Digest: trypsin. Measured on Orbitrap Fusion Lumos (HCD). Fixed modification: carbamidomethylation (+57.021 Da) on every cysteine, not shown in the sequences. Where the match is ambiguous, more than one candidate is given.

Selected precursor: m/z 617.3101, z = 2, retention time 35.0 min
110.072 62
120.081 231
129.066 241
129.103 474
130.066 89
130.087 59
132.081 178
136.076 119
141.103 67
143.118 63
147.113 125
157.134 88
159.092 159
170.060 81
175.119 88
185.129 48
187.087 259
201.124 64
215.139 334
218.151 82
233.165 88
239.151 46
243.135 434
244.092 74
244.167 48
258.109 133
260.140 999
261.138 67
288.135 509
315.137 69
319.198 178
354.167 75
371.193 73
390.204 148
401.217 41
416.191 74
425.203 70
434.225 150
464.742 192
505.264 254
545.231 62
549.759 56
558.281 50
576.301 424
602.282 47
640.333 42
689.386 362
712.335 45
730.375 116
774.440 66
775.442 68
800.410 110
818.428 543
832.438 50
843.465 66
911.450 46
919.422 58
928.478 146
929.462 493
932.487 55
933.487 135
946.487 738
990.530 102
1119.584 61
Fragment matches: 147.113 [y(1)+] | 218.151 [y(2)+] | 319.198 [y(3)+] | 434.225 [y(4)+] | 505.264 [y(5)+] | 576.301 [y(6)+] | 689.386 [y(7)+] | 818.428 [y(8)+] | 946.487 [y(9)+] | 288.135 [b(2)+] | 416.191 [b(3)+] | 129.103 [y(1)-H2O+] | 130.087 [y(1)-NH3+] | 201.124 [y(2)-NH3+] | 800.410 [y(8)-H2O+] | 928.478 [y(9)-H2O+] | 929.462 [y(9)-NH3+] | 464.742 [y(9)-H2O++] | 712.335 [b(6)-NH3+] | 260.140 [a(2)+] | 157.134 [LA-CO internal] | 185.129 [LA internal] | 215.139 [EL-CO internal] | 243.135 [EL internal] | 258.109 [QE internal] | 371.193 [QEL internal] | 159.092 [imm. W]
Likeliest peptide: TWQELAADTAK
Est. probability: 0.99
Modifications: none
Chemical formula: C54H84N14O19
Mass error: +1.6 ppm
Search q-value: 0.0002